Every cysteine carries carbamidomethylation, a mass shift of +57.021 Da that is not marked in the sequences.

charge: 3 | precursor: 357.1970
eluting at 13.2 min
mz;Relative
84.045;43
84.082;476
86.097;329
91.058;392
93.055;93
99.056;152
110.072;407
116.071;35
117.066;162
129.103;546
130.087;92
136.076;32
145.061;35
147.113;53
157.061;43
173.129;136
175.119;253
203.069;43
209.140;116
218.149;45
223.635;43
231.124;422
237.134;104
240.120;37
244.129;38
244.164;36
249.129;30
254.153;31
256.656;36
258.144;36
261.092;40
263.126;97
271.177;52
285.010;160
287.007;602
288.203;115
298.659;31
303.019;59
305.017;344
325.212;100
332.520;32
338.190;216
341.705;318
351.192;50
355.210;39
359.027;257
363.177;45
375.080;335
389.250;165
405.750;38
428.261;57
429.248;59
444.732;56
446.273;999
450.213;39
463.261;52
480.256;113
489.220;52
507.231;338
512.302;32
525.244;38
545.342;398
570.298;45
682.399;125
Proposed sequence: GSDKHVGTIR
Assignment confidence: firm
Close rivals: -
Formula: C44H76N16O15 | Monoisotopic mass: 1068.5676 Da | Intensity explained: 53% | Cleavages seen: 9 of 9 | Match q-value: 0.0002 | Protein match: 14-3-3 domain-containing protein (BJF96_g7438, A0A2J8BWQ1) | Location: 75-84 | Protein's organism: Verticillium dahliae | Observed mass: 1068.569 Da
Annotated peaks:
imm K-NH3	84.082
imm L/I	86.097
imm H	110.072
a2	117.066
b2	145.061
y1	175.119
int HV-CO	209.140
int HV	237.134
int DK	244.129
int VGT	258.144
b5 2+	263.126
y2-NH3	271.177
y2	288.203
y9 3+	338.190
y6 2+	341.705
p-H2O 3+	351.192
y3	389.250
y7 2+	405.750
y4-H2O	428.261
y4-NH3	429.248
y4	446.273
y8 2+	463.261
int DKHV	480.256
b5-H2O	507.231
b5	525.244
y5	545.342
y6	682.399

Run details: Source organism: Verticillium dahliae JR2. The sample: strain: JR2; material: vegetative mycelium; medium: potato dextrose medium; time: 72 h growth; extract: GFP-Trap affinity pull-down eluate. The protease here was trypsin. Instrument and fragmentation method: Q Exactive HF, HCD.